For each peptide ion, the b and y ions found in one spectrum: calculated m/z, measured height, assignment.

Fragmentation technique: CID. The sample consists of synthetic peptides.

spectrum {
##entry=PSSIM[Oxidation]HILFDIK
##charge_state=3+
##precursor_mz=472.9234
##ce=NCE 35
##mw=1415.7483
147.113 ... 300 "y1"
185.092 ... 200 "b2"
260.197 ... 4299 "y2"
261.650 ... 500 "y4²⁺"
335.155 ... 500 "b6²⁺"
374.734 ... 100 "y6²⁺"
385.208 ... 100 "b4"
391.697 ... 900 "b7²⁺"
443.263 ... 200 "y7²⁺"
448.239 ... 1000 "b8²⁺"
522.292 ... 600 "y4"
532.244 ... 100 "b5"
573.323 ... 200 "y9²⁺"
579.287 ... 10000 "b10²⁺"
616.839 ... 1100 "y10²⁺"
635.376 ... 1500 "y5"
660.355 ... 1300 "y11²⁺"
669.302 ... 800 "b6"
748.460 ... 200 "y6"
782.387 ... 400 "b7"
}

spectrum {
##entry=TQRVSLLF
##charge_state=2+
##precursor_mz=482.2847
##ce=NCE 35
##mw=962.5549
166.086 ... 4399 "y1"
230.114 ... 500 "b2"
279.170 ... 4199 "y2"
343.203 ... 500 "b6²⁺"
367.732 ... 300 "y6²⁺"
386.215 ... 8501 "b3"
392.254 ... 600 "y3"
399.745 ... 8701 "b7²⁺"
431.761 ... 200 "y7²⁺"
572.315 ... 800 "b5"
578.355 ... 700 "y5"
685.399 ... 6001 "b6"
734.456 ... 1300 "y6"
798.483 ... 10000 "b7"
}

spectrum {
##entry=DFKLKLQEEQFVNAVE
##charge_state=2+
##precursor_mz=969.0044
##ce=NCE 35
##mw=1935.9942
391.198 ... 200 "b3"
432.209 ... 600 "y4"
504.282 ... 1200 "b4"
531.277 ... 600 "y5"
630.335 ... 100 "b10²⁺"
632.377 ... 900 "b5"
678.346 ... 300 "y6"
703.869 ... 200 "b11²⁺"
717.367 ... 200 "y12²⁺"
745.461 ... 1200 "b6"
753.404 ... 1100 "b12²⁺"
773.909 ... 300 "y13²⁺"
806.404 ... 500 "y7"
810.425 ... 1801 "b13²⁺"
837.957 ... 2400 "y14²⁺"
845.944 ... 5298 "b14²⁺"
873.519 ... 2200 "b7"
895.478 ... 10000 "b15²⁺"
911.491 ... 4099 "y15²⁺"
935.447 ... 500 "y8"
1002.562 ... 1600 "b8"
1064.490 ... 300 "y9"
1131.604 ... 1600 "b9"
1192.548 ... 400 "y10"
1259.663 ... 2000 "b10"
1305.632 ... 600 "y11"
1406.731 ... 1400 "b11"
1433.727 ... 600 "y12"
1505.800 ... 3401 "b12"
1546.811 ... 500 "y13"
1619.843 ... 100 "b13"
}

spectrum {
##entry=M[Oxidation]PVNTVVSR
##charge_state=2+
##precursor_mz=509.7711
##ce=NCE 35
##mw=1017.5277
175.119 ... 1379 "y1"
245.095 ... 2759 "b2"
262.151 ... 2759 "y2"
344.164 ... 4827 "b3"
361.219 ... 5171 "y3"
387.727 ... 345 "y7²⁺"
436.253 ... 2069 "y8²⁺"
458.207 ... 1379 "b4"
460.288 ... 4482 "y4"
559.254 ... 690 "b5"
561.336 ... 3447 "y5"
658.323 ... 1035 "b6"
675.378 ... 10000 "y6"
757.391 ... 690 "b7"
774.447 ... 4827 "y7"
844.423 ... 345 "b8"
871.500 ... 1379 "y8"
}

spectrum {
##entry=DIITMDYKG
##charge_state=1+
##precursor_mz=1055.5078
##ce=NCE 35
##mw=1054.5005
342.202 ... 1428 "b3"
367.198 ... 3735 "y3"
443.250 ... 5386 "b4"
482.225 ... 3955 "y4"
574.291 ... 1978 "b5"
613.265 ... 2856 "y5"
689.317 ... 8350 "b6"
714.313 ... 8569 "y6"
827.397 ... 5605 "y7"
852.381 ... 10000 "b7"
940.481 ... 7690 "y8"
980.476 ... 6152 "b8"
}

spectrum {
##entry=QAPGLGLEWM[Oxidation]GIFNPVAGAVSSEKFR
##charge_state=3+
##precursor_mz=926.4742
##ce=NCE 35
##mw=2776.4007
450.282 ... 667 "y3"
490.762 ... 667 "y9²⁺"
526.280 ... 667 "y10²⁺"
624.341 ... 1333 "y12²⁺"
637.367 ... 333 "b7"
666.357 ... 667 "y5"
681.362 ... 1000 "y13²⁺"
753.389 ... 1666 "y6"
754.896 ... 3000 "y14²⁺"
766.409 ... 1000 "b8"
811.438 ... 667 "y15²⁺"
839.949 ... 5000 "y16²⁺"
852.457 ... 1333 "y7"
913.467 ... 3000 "y17²⁺"
952.489 ... 333 "b9"
980.516 ... 1333 "y9"
1006.507 ... 6001 "y18²⁺"
1051.553 ... 2667 "y10"
1071.028 ... 5334 "y19²⁺"
1099.524 ... 667 "b10"
1127.570 ... 1000 "y20²⁺"
1150.621 ... 333 "y11"
1156.546 ... 7665 "b11"
1212.623 ... 1000 "y22²⁺"
1247.674 ... 1000 "y12"
1269.630 ... 667 "b12"
1289.660 ... 10000 "y24²⁺"
1302.152 ... 333 "b25²⁺"
1325.178 ... 333 "y25²⁺"
}

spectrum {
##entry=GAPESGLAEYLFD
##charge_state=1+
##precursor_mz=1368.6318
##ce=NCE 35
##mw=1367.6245
612.299 ... 200 "b7"
683.336 ... 700 "b8"
757.340 ... 400 "y6"
812.378 ... 1600 "b9"
927.446 ... 400 "y8"
975.442 ... 4399 "b10"
1014.478 ... 400 "y9"
1088.526 ... 8501 "b11"
1235.594 ... 10000 "b12"
1240.573 ... 8599 "y11"
}

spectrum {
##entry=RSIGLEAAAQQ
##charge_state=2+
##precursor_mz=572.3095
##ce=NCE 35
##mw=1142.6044
244.140 ... 200 "b2"
275.135 ... 2000 "y2"
328.690 ... 1000 "b6²⁺"
346.172 ... 2500 "y3"
357.224 ... 500 "b3"
364.208 ... 500 "b7²⁺"
399.727 ... 2700 "b8²⁺"
414.246 ... 300 "b4"
417.209 ... 2200 "y4"
435.246 ... 3601 "b9²⁺"
488.246 ... 2200 "y5"
499.275 ... 2700 "b10²⁺"
527.330 ... 3601 "b5"
617.289 ... 2000 "y6"
656.373 ... 2900 "b6"
727.410 ... 4199 "b7"
730.373 ... 200 "y7"
787.394 ... 700 "y8"
798.447 ... 8799 "b8"
869.484 ... 8398 "b9"
900.479 ... 400 "y9"
987.511 ... 300 "y10"
997.543 ... 10000 "b10"
}

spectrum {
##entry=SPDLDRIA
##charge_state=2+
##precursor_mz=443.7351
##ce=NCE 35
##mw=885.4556
185.092 ... 2300 "b2"
203.139 ... 500 "y2"
300.119 ... 3201 "b3"
342.669 ... 1600 "b6²⁺"
351.693 ... 800 "y6²⁺"
359.240 ... 1200 "y3"
399.211 ... 8501 "b7²⁺"
400.219 ... 10000 "y7²⁺"
413.203 ... 2900 "b4"
474.267 ... 7202 "y4"
528.230 ... 500 "b5"
587.351 ... 3301 "y5"
684.331 ... 2100 "b6"
702.378 ... 7202 "y6"
797.415 ... 900 "b7"
799.431 ... 100 "y7"
}

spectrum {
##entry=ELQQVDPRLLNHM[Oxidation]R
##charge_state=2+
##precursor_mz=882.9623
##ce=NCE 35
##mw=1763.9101
499.251 ... 286 "b4"
526.793 ... 10000 "y8²⁺"
598.320 ... 428 "b5"
713.346 ... 2285 "b6"
818.441 ... 571 "y13²⁺"
1052.578 ... 5859 "y8"
}

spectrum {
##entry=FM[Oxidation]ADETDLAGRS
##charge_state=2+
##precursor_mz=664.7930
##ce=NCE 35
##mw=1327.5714
262.151 ... 200 "y2"
295.111 ... 2500 "b2"
319.172 ... 2900 "y3"
366.148 ... 1000 "b3"
390.210 ... 3000 "y4"
481.175 ... 1100 "b4"
482.223 ... 300 "y9²⁺"
503.294 ... 1899 "y5"
591.259 ... 600 "y11²⁺"
610.218 ... 1100 "b5"
612.272 ... 5400 "b11²⁺"
618.321 ... 1899 "y6"
711.265 ... 400 "b6"
719.368 ... 3101 "y7"
826.292 ... 800 "b7"
848.411 ... 2000 "y8"
939.376 ... 1000 "b8"
963.438 ... 2600 "y9"
1010.414 ... 1400 "b9"
1034.475 ... 10000 "y10"
}

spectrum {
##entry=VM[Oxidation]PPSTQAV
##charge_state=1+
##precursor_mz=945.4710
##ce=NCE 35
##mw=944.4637
629.296 ... 200 "b6"
699.367 ... 10000 "y7"
757.355 ... 500 "b7"
828.392 ... 800 "b8"
}

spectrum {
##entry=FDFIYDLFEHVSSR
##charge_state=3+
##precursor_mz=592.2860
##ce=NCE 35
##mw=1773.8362
263.103 ... 1300 "b2"
349.183 ... 200 "y3"
410.171 ... 1300 "b3"
431.214 ... 300 "y7²⁺"
487.756 ... 400 "y8²⁺"
523.255 ... 800 "b4"
545.270 ... 800 "y9²⁺"
626.801 ... 9600 "y10²⁺"
683.344 ... 3799 "y11²⁺"
686.318 ... 200 "b5"
756.878 ... 10000 "y12²⁺"
814.391 ... 1200 "y13²⁺"
914.429 ... 100 "b7"
}